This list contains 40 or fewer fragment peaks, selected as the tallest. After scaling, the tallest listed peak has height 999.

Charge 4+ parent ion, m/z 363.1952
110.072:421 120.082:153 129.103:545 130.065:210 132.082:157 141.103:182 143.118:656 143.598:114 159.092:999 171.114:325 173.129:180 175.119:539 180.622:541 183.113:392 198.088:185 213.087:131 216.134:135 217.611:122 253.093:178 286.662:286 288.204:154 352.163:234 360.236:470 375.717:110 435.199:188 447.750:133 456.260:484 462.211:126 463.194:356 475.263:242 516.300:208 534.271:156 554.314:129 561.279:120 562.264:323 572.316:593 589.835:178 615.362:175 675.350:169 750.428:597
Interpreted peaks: 175.12 y1, 360.24 y3, 180.62 y3^2, 475.26 y4, 159.09 y4^3, 572.32 y5, 286.66 y5^2, 554.31 y9^2, 143.60 y2-NH3^2, 462.21 b4-H2O, 463.19 b4-NH3, 561.28 b5-H2O, 562.26 b5-NH3, 675.35 b6-NH3, 213.09 internal-PD, 253.09 internal-DH, 352.16 internal-VDH, 110.07 immonium H
Best match: QVDHVIWPDGKR [good]
PTMs: none
Molecular formula: C65H100N20O18
Monoisotopic mass: 1448.7524 Da
Explained intensity: 51%
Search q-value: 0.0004
Specificity: one end was not made by the enzyme
Order taken from the database: Q1-D3, H4-W7, G10-K11

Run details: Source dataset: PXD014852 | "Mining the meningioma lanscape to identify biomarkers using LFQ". This sample is of Homo sapiens origin. Conditions of this sample: material: brain tumor tissue; clinical group: meningioma. The digestion used trypsin. Data were collected with HCD fragmentation on Q Exactive.